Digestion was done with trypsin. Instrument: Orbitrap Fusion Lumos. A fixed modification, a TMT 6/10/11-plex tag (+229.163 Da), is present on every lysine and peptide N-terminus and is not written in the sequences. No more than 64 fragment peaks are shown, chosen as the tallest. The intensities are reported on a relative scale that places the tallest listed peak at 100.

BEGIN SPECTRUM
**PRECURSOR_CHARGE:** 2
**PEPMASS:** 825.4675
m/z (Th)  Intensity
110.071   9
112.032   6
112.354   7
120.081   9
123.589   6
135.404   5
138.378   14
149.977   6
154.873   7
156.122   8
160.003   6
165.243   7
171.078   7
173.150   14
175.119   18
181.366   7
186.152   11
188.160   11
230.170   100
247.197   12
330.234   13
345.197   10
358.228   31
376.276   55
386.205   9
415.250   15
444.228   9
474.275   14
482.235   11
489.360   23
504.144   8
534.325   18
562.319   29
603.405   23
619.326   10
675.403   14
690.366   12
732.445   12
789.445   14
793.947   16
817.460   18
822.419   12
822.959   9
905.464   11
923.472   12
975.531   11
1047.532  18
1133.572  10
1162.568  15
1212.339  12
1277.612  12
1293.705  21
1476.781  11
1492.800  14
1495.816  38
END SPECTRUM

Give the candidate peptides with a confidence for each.
QGFLNEENLK
Match confidence: 99%

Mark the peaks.
230.170,whole tag
376.276,y1
358.228,b1
562.319,b3
603.405,y3
489.360,y2
1047.532,b7
534.325,a3
415.250,b2
789.445,b5
675.403,b4
330.234,a1
732.445,y4
975.531,y6
120.081,F immonium

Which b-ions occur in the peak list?
b1, b2, b3, b4, b5 and b7.

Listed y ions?
y1, y2, y3, y4 and y6.

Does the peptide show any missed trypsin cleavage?
No missed cleavages.